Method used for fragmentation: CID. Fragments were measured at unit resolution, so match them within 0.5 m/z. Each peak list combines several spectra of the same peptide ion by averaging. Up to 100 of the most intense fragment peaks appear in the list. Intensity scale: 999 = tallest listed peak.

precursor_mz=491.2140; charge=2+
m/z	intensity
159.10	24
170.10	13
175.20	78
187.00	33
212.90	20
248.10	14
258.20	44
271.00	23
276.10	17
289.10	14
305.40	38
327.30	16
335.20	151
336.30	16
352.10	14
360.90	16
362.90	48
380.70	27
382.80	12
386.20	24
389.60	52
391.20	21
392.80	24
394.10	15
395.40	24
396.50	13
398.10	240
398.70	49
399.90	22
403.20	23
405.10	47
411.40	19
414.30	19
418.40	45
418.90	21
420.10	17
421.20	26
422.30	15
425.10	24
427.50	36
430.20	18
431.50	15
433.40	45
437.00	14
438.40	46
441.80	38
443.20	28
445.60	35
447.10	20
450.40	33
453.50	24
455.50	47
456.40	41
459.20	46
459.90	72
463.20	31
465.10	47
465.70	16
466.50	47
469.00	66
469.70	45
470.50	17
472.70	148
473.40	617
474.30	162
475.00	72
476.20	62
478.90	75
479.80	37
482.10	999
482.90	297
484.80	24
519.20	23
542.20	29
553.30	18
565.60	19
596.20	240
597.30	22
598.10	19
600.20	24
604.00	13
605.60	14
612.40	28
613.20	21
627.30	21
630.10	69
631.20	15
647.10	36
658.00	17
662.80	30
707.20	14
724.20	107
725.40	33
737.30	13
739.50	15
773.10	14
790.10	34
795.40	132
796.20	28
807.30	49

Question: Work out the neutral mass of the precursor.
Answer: 980.413 Da. Working: subtract the proton mass 1.00728 from the m/z, then multiply by 2.

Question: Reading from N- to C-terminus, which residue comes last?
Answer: R = arginine.

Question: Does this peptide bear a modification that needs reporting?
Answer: The answer is yes: carbamidomethylation on C7.

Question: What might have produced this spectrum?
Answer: GEAQNFC(cam)R (very strong, 99%)

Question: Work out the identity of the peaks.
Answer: [(159.10, "a2"), (175.20, "y1"), (187.00, "b2"), (258.20, "b3"), (335.20, "y2"), (386.20, "b4"), (398.10, "y6^2"), (596.20, "y4"), (597.30, "y4 13C"), (724.20, "y5"), (795.40, "y6"), (807.30, "b7")]

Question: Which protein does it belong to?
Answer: Protein mak16 (mak16, Q9UTE6), residues 22 to 29.

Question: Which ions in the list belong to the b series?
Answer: b2, b3, b4 and b7.